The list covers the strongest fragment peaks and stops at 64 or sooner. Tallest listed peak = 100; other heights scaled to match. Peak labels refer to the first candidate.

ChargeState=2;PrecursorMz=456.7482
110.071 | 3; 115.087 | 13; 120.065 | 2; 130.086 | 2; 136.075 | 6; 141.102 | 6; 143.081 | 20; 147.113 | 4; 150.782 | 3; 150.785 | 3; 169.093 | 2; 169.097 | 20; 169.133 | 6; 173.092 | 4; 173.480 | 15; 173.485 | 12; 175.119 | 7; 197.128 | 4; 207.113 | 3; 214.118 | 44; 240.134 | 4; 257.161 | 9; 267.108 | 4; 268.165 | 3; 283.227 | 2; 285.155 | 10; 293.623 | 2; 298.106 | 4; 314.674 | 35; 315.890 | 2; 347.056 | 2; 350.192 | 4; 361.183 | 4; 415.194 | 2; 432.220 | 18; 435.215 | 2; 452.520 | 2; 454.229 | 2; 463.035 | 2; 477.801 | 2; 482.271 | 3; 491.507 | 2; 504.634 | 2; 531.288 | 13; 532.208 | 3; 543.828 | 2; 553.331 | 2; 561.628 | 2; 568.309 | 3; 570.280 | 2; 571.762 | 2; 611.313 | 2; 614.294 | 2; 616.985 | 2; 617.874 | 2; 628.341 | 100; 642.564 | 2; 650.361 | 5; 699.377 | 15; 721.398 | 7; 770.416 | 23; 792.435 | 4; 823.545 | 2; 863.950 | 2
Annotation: {"a2": 115.087, "int(AP-CO)": 141.102, "b2": 143.081, "int(AP)": 169.097, "int(PV-CO)": 169.133, "y1": 175.119, "int(PV)": 197.128, "b3": 214.118, "int(AAP)": 240.134, "a4": 257.161, "int(APV)": 268.165, "b4": 285.155, "y6^2": 314.674, "y7^2": 350.192, "y3": 361.183, "y4-NH3": 415.194, "y4": 432.220, "int(PVAGE)": 454.229, "y5": 531.288, "y6-NH3": 611.313, "y6": 628.341, "y7": 699.377, "y8": 770.416}
Suggested sequence: AAAAPVAGER
Estimated confidence: confident, 99%
Alternative assignments: none
Modifications: none; Chemical formula: C38H65N13O13; Theoretical neutral mass: 911.4825 Da; Mass error: -0.7 ppm; Intensity explained: 74%; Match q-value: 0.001; Source protein: Branched-chain-amino-acid aminotransferase (CHLRE_05g245900v5, A0A2K3DS60); Protein positions: 45-54; Organism: Chlamydomonas reinhardtii

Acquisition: Material from Chlamydomonas reinhardtii was analysed. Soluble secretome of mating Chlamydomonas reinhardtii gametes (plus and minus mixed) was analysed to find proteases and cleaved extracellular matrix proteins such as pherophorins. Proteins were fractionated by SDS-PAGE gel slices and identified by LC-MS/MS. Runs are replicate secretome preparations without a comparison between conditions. Conditions of this sample: material: soluble secretome of mating gametes; extract: SDS-PAGE gel slice, tryptic digest. Peptides were generated by digestion with trypsin. Instrument: Orbitrap Fusion, HCD.